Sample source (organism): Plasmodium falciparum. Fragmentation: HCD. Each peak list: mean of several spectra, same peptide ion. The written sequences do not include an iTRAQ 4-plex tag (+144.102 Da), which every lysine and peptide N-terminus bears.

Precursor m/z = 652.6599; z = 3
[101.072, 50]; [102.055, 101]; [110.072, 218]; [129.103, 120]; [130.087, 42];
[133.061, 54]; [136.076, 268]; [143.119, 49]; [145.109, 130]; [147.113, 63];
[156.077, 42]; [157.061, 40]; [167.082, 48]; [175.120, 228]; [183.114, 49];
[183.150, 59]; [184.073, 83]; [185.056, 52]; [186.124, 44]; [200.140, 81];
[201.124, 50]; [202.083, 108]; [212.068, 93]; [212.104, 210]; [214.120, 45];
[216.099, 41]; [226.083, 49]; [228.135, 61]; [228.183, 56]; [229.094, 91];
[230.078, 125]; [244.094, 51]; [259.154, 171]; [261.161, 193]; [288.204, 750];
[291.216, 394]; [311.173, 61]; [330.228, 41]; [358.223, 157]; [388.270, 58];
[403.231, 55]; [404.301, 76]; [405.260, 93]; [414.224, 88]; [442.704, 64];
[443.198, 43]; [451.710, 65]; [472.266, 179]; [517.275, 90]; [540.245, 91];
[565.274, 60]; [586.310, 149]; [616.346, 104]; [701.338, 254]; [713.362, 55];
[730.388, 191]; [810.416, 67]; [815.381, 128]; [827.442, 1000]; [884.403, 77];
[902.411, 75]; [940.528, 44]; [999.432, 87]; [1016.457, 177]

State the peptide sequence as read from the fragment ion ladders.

Neutral precursor mass: 1954.958 Da, from m/z 652.6599 at charge 3+.

y ions: C-terminus first, starting mass water plus a proton (19.018):
y1 175.120: +156.102 = R
y2 288.204: +113.084 = L/I
y3 403.231: +115.027 = D
y4 517.275: +114.044 = N
y5 616.346: +99.071 = V
y6 730.388: +114.042 = N
y7 827.442: +97.054 = P
y8 940.528: +113.086 = L/I
From the final y ion to the whole peptide (MH+): 1015.44 = residues left unassigned

b-ion ladder, read starting at the N-terminus, from a single proton (1.007):
b1 259.154: +258.147 = N with the terminal +144.10
b2 358.223: +99.069 = V
b3 472.266: +114.043 = N
b4 586.310: +114.044 = N
b5 701.338: +115.028 = D
b6 815.381: +114.043 = N
b7 902.411: +87.030 = S
b8 1016.457: +114.046 = N

Peptide match NVNNDNSNLPNVNDIR; calc. mass 1954.958 Da. The mass differences alone cannot distinguish L from I.

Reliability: 99%
Assignments:
827.442: y7
288.204: y2
701.338: b5
175.120: y1
212.104: int. PN
730.388: y6
472.266: b3
1016.457: b8
259.154: b1
358.223: b2
586.310: b4
145.109: tag ion
815.381: b6
230.078: int. ND
202.083: int. NS
616.346: y5
540.245: int. PNVND
229.094: int. NN
517.275: y4
414.224: y7 2+
999.432: b8-NH3
184.073: int. NS-H2O
200.140: int. NL-CO
884.403: b7-H2O
902.411: b7
810.416: y7-NH3
311.173: int. PNV
228.135: int. NL
713.362: y6-NH3
403.231: y3
214.120: int. VN
186.124: int. VN-CO
940.528: y8
443.198: int. VNND
330.228: a2